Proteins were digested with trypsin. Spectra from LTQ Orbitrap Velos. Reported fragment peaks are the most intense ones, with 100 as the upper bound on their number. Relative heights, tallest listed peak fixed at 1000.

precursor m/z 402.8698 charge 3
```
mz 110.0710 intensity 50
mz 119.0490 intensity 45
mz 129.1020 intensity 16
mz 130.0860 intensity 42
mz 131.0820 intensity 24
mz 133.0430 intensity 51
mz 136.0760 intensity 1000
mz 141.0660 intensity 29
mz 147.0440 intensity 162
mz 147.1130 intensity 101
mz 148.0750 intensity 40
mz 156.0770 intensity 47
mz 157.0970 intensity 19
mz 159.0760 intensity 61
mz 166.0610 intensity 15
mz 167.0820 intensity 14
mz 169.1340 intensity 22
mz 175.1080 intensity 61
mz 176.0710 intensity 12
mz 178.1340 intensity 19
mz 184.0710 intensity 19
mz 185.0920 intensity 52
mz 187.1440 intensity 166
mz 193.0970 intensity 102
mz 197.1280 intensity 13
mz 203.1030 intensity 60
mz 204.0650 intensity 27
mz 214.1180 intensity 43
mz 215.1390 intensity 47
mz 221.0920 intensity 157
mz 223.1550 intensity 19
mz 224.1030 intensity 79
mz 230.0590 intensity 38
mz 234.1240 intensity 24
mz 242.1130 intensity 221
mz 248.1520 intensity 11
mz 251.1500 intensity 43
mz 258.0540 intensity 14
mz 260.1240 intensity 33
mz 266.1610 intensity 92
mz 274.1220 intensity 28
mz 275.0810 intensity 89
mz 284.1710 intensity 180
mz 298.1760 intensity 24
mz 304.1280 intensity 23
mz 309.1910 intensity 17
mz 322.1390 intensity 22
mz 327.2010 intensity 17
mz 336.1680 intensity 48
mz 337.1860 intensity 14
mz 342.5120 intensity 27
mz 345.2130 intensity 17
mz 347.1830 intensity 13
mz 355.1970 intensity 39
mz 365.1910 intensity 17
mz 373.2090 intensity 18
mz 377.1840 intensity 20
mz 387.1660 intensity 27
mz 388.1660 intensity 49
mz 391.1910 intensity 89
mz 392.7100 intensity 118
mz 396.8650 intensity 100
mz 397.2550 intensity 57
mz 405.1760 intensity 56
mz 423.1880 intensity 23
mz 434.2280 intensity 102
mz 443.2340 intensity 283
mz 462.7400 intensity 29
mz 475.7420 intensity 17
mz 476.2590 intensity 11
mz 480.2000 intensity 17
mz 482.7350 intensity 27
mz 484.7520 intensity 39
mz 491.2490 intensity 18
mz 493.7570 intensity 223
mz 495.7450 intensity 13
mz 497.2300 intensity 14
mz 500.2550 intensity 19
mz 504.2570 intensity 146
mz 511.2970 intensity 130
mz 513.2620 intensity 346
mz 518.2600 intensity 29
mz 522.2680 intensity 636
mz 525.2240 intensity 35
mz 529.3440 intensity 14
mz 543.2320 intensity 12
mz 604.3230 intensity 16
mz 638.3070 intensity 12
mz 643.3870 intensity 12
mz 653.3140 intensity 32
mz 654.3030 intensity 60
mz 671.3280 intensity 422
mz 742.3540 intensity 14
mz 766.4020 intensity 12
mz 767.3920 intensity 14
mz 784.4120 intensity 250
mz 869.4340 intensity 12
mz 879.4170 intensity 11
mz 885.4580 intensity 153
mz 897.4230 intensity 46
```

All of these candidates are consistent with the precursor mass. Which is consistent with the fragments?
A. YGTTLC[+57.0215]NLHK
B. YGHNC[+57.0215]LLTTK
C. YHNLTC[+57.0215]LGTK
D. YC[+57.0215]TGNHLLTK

A, namely YGTTLC[+57.0215]NLHK.

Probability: 99%
Fragment annotation:
y1: 147.1130
y2: 284.1710
y3: 397.2550
y4: 511.2970
y5: 671.3280
y5^2: 336.1680
y6: 784.4120
y6^2: 392.7100
y7: 885.4580
y7^2: 443.2340
y8^2: 493.7570
y9^2: 522.2680
b2: 221.0920
b3: 322.1390
b4: 423.1880
y1-18: 129.1020
y1-17: 130.0860
y2-18: 266.1610
y5-17: 654.3030
y6-17: 767.3920
y7-18^2: 434.2280
y8-18^2: 484.7520
y9-18^2: 513.2620
b3-18: 304.1280
b4-18: 405.1760
b5-18: 518.2600
a2: 193.0970
parent-18^3: 396.8650
internal-GT-28: 131.0820
internal-GT-18: 141.0660
internal-GT: 159.0760
internal-TT-28: 175.1080
internal-TT-18: 185.0920
internal-TL-28: 187.1440
internal-TL-18: 197.1280
internal-TT: 203.1030
internal-TL: 215.1390
internal-LH-28: 223.1550
internal-GTT-18: 242.1130
internal-LH: 251.1500
internal-GTT: 260.1240
internal-LC[+57.0215]: 274.1220
internal-C[+57.0215]N: 275.0810
internal-NLH: 365.1910
internal-GTTL: 373.2090
internal-LC[+57.0215]N: 388.1660
internal-C[+57.0215]NLH: 525.2240
imm(H): 110.0710
imm(C(cam)): 133.0430
imm(Y): 136.0760